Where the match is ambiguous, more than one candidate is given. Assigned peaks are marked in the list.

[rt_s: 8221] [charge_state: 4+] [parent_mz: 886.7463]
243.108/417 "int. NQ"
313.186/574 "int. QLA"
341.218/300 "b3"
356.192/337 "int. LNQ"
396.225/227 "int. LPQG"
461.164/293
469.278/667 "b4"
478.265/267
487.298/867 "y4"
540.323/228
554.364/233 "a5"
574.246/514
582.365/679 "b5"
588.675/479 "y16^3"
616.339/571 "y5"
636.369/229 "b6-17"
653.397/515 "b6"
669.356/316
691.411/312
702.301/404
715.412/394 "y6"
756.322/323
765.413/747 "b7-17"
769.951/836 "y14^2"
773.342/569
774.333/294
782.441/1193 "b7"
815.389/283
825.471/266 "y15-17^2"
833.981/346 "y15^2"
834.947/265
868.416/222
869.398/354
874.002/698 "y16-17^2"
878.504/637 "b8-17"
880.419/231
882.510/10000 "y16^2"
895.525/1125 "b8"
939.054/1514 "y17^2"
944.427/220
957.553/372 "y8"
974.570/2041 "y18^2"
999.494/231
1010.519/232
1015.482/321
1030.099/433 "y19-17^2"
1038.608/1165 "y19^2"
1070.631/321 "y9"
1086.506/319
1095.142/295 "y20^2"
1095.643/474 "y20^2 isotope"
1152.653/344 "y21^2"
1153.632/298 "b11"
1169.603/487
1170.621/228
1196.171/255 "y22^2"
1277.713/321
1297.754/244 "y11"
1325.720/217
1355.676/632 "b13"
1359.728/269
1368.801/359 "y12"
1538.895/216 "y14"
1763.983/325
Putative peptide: LLNQLAEIGNSSDLQALPQGLANLLNKVEPSKR (confidence 99%)
Molecular formula: C154H263N45O50
Monoisotopic mass: 3542.9420 Da
Matched intensity: 80%
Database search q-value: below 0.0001
Residues whose order the peaks leave open: L1-N3, G9-S11, G20-L21, N23-L24, N26-K27, P30-R33

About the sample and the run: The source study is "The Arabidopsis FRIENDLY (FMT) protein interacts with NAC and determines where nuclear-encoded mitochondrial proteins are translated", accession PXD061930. The sample comes from Arabidopsis thaliana. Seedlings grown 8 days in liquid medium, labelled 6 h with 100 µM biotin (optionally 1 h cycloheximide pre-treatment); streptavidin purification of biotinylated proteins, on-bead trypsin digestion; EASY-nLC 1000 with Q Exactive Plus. The sample: material: seedlings; time: 8 days growth, 6 h biotin labelling; medium: liquid medium; extract: streptavidin-purified biotinylated proteins, on-bead trypsin digest. The peptides come from proteins digested with trypsin. Instrument = Q Exactive Plus.